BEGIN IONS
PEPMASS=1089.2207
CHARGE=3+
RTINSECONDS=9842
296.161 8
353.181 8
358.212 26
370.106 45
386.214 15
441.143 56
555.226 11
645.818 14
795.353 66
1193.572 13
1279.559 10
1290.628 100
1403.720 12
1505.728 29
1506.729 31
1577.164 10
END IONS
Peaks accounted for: y11 (1290.628), y6 (795.353), b13 13C (1506.729), b13 (1505.728), int PLF (358.212), y11(2+) (645.818), y10 (1193.572), y12 (1403.720), b11 (1279.559), int PPT (296.161)
Interpretation: AEDASKFELC[+57.0215]QLLPLFLPPTTVPPEC[+57.0215]HR (0.60)
Measured neutral mass: 3264.640 Da

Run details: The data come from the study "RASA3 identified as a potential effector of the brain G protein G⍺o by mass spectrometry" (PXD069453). The sample derives from Mus musculus. Sample conditions: material: whole brain lysate immunoprecipitate; treatment: anti-Gαo IP, GDP; dose: 100 µM nucleotide; extract: gel plug in-gel tryptic digest. The proteins underwent trypsin digestion. What were the spectra measured on? Q Exactive Plus.